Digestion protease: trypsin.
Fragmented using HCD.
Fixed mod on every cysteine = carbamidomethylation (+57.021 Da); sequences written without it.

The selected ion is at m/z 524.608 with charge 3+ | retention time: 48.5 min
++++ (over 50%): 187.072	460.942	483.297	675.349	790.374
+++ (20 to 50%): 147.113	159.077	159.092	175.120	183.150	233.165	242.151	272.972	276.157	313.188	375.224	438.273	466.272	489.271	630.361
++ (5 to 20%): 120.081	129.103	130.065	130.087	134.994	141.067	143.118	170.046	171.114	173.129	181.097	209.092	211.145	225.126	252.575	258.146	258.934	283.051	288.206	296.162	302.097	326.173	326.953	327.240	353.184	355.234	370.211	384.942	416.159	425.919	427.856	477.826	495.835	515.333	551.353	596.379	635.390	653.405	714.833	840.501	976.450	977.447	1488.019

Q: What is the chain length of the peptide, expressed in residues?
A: Residue count: 14.

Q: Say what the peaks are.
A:
mz,ion
790.37,y6
187.07,internal-GE
483.30,b5
675.35,y5
242.15,b2
147.11,y1
313.19,b3
276.16,y2
159.09,imm(W)
375.22,y3
159.08,internal-GE-CO
489.27,y4
466.27,b5-NH3
130.09,y1-NH3
258.15,y2-H2O
355.23,internal-ALGL
596.38,b6
635.39,b7-H2O
653.41,b7
370.21,internal-QALG
977.45,y8 M+1
976.45,y8
296.16,b3-NH3
129.10,y1-H2O
143.12,internal-LG-CO
416.16,internal-DWN
171.11,internal-LG
302.10,internal-GED
225.13,b2-NH3

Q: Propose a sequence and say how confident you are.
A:
  IQALGLGEDWNVEK, almost certain

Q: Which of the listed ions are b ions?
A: b2, b3, b5, b6 and b7.

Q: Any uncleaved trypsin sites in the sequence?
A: The peptide contains none.